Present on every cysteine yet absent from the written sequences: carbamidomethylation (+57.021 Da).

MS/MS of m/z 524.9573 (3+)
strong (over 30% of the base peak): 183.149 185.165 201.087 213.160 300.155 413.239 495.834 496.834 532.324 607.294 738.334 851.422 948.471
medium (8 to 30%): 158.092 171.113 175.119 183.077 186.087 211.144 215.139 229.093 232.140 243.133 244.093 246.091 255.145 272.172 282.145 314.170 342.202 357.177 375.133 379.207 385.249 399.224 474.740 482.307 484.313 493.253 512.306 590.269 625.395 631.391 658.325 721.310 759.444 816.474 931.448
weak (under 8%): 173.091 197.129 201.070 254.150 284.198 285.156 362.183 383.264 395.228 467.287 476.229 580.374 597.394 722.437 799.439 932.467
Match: VLEAVLPLMNNFGR
Confidence: 99%
Chemical formula: C71H117N19O19S
Calculated monoisotopic mass: 1571.8494 Da
Matched intensity: 68%
Bond coverage: 12 of 13
Protein match: NADP-dependent oxidoreductase, L4bD family (SPO3013, Q5LP39)
Residues: 231-244
Species: Ruegeria pomeroyi
Ion assignments:
mz,ion
738.334,y6
607.294,y5
948.471,y8
185.165,a2
413.239,b4
213.160,b2
201.087,internal EA
851.422,y7
300.155,internal EAV
183.149,internal LP-CO
512.306,b5
175.119,y1
493.253,y4
314.170,internal LEA
342.202,b3
211.144,internal LP
474.740,y8^2
625.395,b6
243.133,internal LE
590.269,y5-NH3
379.207,y3
171.113,internal AV
931.448,y8-NH3
484.313,a5
158.092,y1-NH3
232.140,y2
215.139,internal LE-CO
721.310,y6-NH3
229.093,internal NN
183.077,internal EA-H2O
282.145,internal EAV-H2O
722.437,b7
173.091,internal EA-CO
597.394,a6
284.198,internal AVL
362.183,y3-NH3
476.229,y4-NH3
395.228,b4-H2O
Looks chimeric with: MNELVAVGQVFLPR [z=3] - b2 246.091, y2 272.172, b3 375.133, y4 532.324, y5 631.391, b6 658.325, y7 816.474

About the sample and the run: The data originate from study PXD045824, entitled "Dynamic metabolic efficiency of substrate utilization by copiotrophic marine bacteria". Organisms in this study: Alteromonas macleodii and Ruegeria pomeroyi DSS-3. The sample: strain: DSS-3; material: cells; medium: acetate. The sample was digested using trypsin. These spectra were measured on Orbitrap Fusion.